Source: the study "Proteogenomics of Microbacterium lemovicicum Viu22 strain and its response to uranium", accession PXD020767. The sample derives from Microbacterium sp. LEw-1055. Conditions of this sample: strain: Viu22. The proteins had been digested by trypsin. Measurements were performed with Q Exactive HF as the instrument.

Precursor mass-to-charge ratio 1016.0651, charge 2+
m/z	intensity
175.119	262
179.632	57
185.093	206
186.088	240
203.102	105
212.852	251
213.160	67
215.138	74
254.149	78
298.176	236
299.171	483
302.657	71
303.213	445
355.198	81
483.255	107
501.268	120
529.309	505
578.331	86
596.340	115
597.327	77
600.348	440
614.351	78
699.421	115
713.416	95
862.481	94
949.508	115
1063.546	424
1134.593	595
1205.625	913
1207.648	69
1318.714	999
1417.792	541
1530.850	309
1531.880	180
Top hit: TTLGQLVLAANSYVAPEKR (99%)
Mods: none
Explained intensity: 91%
Cleavages seen: 14 of 18
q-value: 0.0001
Neutral mass: 2030.116 Da
Residues whose order the peaks leave open: L3-Q5, P16-E17
Annotation: 1318.714 is y12 | 1205.625 is y11 | 1134.593 is y10 | 1417.792 is y13 | 529.309 is y4 | 299.171 is int LGQ | 303.213 is y2 | 600.348 is y5 | 1063.546 is y9 | 1530.850 is y14 | 175.119 is y1 | 186.088 is int GQ | 298.176 is b3-H2O | 185.093 is b2-H2O | 501.268 is b5 | 699.421 is y6 | 596.340 is b6-H2O | 949.508 is y8 | 483.255 is b5-H2O | 203.102 is b2 | 713.416 is b7 | 862.481 is y7 | 355.198 is b4-H2O | 614.351 is b6 | 597.327 is b6-NH3 | 215.138 is int TL | 213.160 is int LV